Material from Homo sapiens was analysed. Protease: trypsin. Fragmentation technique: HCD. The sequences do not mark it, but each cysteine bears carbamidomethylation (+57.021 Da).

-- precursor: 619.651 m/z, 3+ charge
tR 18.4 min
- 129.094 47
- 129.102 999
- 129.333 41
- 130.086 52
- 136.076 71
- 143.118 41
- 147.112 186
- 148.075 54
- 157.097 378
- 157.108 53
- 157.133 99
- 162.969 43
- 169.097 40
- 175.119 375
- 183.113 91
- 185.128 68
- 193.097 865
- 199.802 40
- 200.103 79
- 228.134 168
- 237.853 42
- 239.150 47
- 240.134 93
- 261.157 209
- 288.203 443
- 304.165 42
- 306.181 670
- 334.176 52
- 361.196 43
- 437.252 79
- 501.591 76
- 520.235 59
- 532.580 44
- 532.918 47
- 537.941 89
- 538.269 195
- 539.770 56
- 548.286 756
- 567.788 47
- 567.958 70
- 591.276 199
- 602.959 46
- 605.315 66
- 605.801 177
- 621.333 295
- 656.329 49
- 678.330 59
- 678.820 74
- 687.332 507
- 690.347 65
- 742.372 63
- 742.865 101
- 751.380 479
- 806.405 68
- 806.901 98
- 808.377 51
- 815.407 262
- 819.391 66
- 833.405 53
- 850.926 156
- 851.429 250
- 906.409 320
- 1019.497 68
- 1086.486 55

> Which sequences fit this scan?
  [Carbamyl]-LAQKYDHQREQELR: almost certain, 99%

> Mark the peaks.
a1+ (129.102) | imm(Y) (136.076) | b1+ (157.097) | y1-H2O+ (157.108) | y1+ (175.119) | internal AQ (200.103) | b2+ (228.134) | y2+ (288.203) | y8-NH3++ (539.770) | y8++ (548.286) | y9++ (605.801) | y5-H2O+ (656.329) | y10-H2O++ (678.330) | y10-NH3++ (678.820) | y10++ (687.332) | y11-H2O++ (742.372) | y11-NH3++ (742.865) | y11++ (751.380) | y12-H2O++ (806.405) | y12-NH3++ (806.901) | y12++ (815.407) | b13-NH3++ (833.405) | y13++ (850.926) | y13++ M+1 (851.429)

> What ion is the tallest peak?
The m/z 129.102 peak is a1+, meaning the first residue (L), charge 1+, minus CO.

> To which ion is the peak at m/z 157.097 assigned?
The peak at m/z 157.097 is assigned to b1+, which represents the first residue (L), charge 1+.

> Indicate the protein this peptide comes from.
Calponin-1 (CNN1, P51911), residues 22 to 35.